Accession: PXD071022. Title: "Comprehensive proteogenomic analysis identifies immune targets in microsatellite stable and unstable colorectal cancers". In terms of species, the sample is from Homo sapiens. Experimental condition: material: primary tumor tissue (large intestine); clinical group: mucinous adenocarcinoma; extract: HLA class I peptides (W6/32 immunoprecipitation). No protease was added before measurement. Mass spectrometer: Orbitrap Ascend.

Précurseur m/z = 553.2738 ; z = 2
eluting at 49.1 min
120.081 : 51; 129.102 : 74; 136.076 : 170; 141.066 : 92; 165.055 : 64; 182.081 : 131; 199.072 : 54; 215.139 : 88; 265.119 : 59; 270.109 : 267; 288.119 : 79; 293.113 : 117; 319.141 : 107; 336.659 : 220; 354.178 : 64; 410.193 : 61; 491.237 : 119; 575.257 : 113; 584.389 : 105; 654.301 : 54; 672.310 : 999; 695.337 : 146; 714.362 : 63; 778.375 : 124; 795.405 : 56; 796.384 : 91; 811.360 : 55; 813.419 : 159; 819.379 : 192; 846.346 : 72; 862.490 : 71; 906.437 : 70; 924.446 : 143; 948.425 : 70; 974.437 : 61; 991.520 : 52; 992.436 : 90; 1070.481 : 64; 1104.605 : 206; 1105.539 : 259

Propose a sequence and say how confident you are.
  YEVHGMEKI - 99%

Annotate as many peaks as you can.
714.362 y6, 813.419 y7, 293.113 b2, 265.119 b4 2+, 846.346 b7, 974.437 b8, 795.405 y7-H2O, 924.446 y8-H2O, 1105.539 p, 136.076 imm Y
Probably co-isolated: ASEFPGAQHY/2 at m/z 553.75, with 182.081 y1, 288.119 b3, 319.141 y2, 575.257 y5, 672.310 y6, 819.379 y7, 948.425 y8